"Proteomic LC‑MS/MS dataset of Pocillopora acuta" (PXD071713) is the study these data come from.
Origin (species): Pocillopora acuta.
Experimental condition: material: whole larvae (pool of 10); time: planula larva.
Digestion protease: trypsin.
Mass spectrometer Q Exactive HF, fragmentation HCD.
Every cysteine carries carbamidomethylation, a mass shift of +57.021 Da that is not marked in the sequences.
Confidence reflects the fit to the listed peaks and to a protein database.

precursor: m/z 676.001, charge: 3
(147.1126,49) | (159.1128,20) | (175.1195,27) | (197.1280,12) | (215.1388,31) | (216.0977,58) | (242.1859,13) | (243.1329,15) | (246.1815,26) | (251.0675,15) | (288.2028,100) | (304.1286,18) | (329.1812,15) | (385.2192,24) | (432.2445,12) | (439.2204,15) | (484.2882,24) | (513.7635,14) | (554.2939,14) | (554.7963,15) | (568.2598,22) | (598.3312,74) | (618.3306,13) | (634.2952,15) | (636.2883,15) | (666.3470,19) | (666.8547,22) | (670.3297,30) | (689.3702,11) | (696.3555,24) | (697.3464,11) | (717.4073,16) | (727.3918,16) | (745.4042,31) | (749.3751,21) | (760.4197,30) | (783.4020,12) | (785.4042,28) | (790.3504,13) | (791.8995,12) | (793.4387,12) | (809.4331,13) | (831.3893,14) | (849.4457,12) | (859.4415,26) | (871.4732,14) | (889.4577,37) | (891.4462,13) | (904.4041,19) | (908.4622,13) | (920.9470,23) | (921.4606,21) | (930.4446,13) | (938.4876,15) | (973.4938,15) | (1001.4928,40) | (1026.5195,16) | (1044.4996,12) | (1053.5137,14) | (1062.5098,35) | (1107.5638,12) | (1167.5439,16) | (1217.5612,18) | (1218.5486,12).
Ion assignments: 147.1126 y(1) +K, 439.2204 y(3) +YE, 568.2598 y(4) +E, 696.3555 y(5) +K, 809.4331 y(6) +I, 938.4876 y(7) +E, 1053.5137 y(8) +D, 1167.5439 y(9) +N, 385.2192 b(3) +RVE, 484.2882 b(4) +V, 598.3312 b(5) +N, 745.4042 b(6) +F, 859.4415 b(7) +N, 973.4938 b(8) +N, 1217.5612 b(10) +DE, 921.4606 y(7)-NH3, 727.3918 b(6)-H2O, 717.4073 a(6), 670.3297 prec-NH3+++
ID: RVEVNFNNDEIKEYEK - 99%
Theoretical neutral mass: 2024.9803 Da; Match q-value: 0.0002; Protein match: Glycerol-3-phosphate dehydrogenase (pdam_00013696, A0A3M6UK65); Location: 618-633; Neutral mass: 2024.981 Da